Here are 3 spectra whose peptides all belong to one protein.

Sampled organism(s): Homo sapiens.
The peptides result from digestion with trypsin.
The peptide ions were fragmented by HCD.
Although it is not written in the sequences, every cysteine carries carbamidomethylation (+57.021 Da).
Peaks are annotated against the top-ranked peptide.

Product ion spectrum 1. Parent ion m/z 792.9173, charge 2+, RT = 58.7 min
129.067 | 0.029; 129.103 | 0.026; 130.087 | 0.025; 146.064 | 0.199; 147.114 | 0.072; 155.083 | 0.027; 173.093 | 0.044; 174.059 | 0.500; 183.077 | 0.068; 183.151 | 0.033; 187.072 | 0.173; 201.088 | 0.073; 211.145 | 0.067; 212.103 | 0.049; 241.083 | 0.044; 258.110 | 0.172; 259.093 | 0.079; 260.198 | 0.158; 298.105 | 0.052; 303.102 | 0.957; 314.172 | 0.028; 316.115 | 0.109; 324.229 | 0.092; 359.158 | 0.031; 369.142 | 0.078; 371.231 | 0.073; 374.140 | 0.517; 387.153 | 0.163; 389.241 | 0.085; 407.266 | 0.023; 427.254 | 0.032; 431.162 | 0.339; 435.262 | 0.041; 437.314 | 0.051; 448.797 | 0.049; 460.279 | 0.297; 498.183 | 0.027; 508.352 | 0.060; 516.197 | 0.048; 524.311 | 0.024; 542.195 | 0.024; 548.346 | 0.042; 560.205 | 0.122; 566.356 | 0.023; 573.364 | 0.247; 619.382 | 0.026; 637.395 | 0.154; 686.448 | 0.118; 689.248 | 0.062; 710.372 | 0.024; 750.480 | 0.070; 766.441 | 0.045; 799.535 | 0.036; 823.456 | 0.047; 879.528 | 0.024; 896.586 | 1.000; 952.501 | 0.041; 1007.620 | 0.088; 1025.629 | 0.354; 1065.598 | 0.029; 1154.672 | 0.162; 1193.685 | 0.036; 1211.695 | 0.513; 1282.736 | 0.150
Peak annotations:
* 147.114 = y1
* 260.198 = y2
* 389.241 = y3
* 460.279 = y4
* 573.364 = y5
* 686.448 = y6
* 799.535 = y7
* 896.586 = y8
* 448.797 = y8(2+)
* 1025.629 = y9
* 1154.672 = y10
* 1211.695 = y11
* 1282.736 = y12
* 174.059 = b1
* 303.102 = b2
* 374.140 = b3
* 431.162 = b4
* 560.205 = b5
* 689.248 = b6
* 129.103 = y1-18
* 130.087 = y1-17
* 371.231 = y3-18
* 1007.620 = y9-18
* 1193.685 = y11-18
* 542.195 = b5-18
* 146.064 = a1
* 129.067 = internal-AG
* 173.093 = internal-EA-28
* 183.077 = internal-EA-18
* 183.151 = internal-PL-28
* 187.072 = internal-GE
* 201.088 = internal-EA
* 211.145 = internal-PL
* 241.083 = internal-EE-18
* 258.110 = internal-EAG
* 259.093 = internal-EE
* 298.105 = internal-GEE-18
* 314.172 = internal-LAE
* 316.115 = internal-GEE
* 324.229 = internal-PLL
* 387.153 = internal-EAGE
* 427.254 = internal-LLAE
* 437.314 = internal-PLLL
* 508.352 = internal-PLLLA
* 637.395 = internal-PLLLAE
ID: (ac)-MEAGEEPLLLAELK
ID confidence: 99%

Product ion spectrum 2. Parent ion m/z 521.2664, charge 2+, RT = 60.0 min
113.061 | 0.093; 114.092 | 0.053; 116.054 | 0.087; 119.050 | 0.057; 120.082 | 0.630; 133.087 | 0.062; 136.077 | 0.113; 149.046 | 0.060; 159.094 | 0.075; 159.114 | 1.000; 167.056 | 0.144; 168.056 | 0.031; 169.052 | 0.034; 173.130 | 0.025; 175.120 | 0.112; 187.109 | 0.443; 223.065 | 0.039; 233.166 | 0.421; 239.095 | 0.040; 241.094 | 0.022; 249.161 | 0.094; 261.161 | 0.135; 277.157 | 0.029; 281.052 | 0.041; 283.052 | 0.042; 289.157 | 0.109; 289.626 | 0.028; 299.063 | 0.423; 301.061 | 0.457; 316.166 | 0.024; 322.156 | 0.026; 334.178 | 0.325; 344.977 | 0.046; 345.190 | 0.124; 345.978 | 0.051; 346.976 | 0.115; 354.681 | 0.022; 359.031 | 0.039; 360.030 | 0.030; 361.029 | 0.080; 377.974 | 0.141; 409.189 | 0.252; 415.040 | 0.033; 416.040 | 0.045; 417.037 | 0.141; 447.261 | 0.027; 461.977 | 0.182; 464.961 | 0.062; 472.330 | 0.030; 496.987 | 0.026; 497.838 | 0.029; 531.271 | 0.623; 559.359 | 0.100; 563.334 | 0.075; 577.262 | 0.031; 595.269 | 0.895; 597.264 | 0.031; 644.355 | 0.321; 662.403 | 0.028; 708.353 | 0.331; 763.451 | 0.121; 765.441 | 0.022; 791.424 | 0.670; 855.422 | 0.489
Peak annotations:
* 175.120 = y1
* 322.156 = y2
* 409.189 = y3
* 595.269 = y4
* 708.353 = y5
* 354.681 = y5(2+)
* 855.422 = y6
* 187.109 = b2
* 334.178 = b3
* 447.261 = b4
* 345.190 = y3-64
* 531.271 = y4-64
* 577.262 = y4-18
* 289.626 = y4-17(2+)
* 644.355 = y5-64
* 791.424 = y6-64
* 316.166 = b3-18
* 159.114 = a2
* 233.166 = internal-FL-28
* 261.161 = internal-FL
* 120.082 = immonium F
* 159.094 = immonium W
ID: SVFLWSM(ox)R
ID confidence: 99%

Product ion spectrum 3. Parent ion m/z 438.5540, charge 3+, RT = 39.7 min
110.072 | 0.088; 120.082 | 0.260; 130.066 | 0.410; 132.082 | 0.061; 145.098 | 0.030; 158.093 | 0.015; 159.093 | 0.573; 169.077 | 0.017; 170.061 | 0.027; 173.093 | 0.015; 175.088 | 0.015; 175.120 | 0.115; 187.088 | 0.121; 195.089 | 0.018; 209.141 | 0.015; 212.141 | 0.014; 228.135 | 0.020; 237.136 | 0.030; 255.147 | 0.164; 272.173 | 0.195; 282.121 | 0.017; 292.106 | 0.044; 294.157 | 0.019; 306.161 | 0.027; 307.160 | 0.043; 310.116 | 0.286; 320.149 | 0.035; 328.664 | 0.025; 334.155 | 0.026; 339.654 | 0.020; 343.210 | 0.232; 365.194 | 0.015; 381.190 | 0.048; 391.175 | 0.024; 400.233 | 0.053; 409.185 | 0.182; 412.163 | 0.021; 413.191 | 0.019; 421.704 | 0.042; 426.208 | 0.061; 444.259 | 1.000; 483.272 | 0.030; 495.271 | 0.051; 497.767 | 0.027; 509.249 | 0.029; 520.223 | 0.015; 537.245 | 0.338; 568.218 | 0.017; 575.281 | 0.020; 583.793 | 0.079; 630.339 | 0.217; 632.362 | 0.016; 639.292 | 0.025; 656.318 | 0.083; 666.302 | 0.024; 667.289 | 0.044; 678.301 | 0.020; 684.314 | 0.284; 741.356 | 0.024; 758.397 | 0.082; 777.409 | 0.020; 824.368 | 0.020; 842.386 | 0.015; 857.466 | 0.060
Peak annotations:
* 175.120 = y1
* 272.173 = y2
* 343.210 = y3
* 444.259 = y4
* 630.339 = y5
* 777.409 = y6
* 310.116 = b3
* 409.185 = b4
* 537.245 = b5
* 684.314 = b6
* 158.093 = y1-17
* 255.147 = y2-17
* 307.160 = y5-17(2+)
* 292.106 = b3-18
* 391.175 = b4-18
* 520.223 = b5-17
* 666.302 = b6-18
* 667.289 = b6-17
* 282.121 = a3
* 381.190 = a4
* 509.249 = a5
* 656.318 = a6
* 145.098 = internal-TA-28
* 173.093 = internal-TA
* 195.089 = internal-GH
* 209.141 = internal-HV-28
* 228.135 = internal-VQ
* 237.136 = internal-HV
* 294.157 = internal-GHV
* 306.161 = internal-FW-28
* 334.155 = internal-FW
* 365.194 = internal-HVQ
* 110.072 = immonium H
* 120.082 = immonium F
* 159.093 = immonium W
ID: DGHVQFWTAPR
ID confidence: 99%

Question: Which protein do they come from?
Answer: WD repeat and SOCS box-containing protein 2 (WSB2, Q9NYS7).

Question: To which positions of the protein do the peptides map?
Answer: MEAGEEPLLLAELK (1-14), SVFLWSMR (220-227), DGHVQFWTAPR (354-364).

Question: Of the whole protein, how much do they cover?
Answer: Sequence coverage: 33/404 residues, 8%.